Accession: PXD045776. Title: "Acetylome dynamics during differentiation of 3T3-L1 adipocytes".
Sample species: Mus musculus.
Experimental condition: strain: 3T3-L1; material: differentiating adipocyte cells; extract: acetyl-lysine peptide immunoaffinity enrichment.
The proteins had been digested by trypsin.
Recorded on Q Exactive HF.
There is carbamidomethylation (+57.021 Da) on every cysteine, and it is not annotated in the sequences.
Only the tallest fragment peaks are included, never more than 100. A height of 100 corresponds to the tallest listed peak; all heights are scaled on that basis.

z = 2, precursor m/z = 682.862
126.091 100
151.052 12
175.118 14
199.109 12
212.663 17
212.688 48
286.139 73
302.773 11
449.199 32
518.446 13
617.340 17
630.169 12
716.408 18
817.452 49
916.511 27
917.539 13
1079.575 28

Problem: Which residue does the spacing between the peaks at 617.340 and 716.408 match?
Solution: The gap amounts to 99.068; the matching residue is valine (V) at residue mass 99.068.

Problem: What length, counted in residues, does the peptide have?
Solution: The peptide has 11 residues.

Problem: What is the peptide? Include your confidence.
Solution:
* DK(ac)YVTVQNTVR (98%)

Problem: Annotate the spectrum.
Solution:
| m/z | ion |
|---|---|
| 126.091 | imm(K(ac)-NH3) |
| 286.139 | b2 |
| 817.452 | y7 |
| 449.199 | b3 |
| 1079.575 | y9 |
| 916.511 | y8 |
| 716.408 | y6 |
| 617.340 | y5 |
| 175.118 | y1 |

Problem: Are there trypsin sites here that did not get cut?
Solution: There are none.

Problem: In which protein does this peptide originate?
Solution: Acyl-coenzyme A thioesterase 9, mitochondrial (Acot9, Q9R0X4), residues 101 to 111; the same sequence is also encoded elsewhere (other genes: 1).

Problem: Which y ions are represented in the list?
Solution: y1, y5, y6, y7, y8 and y9.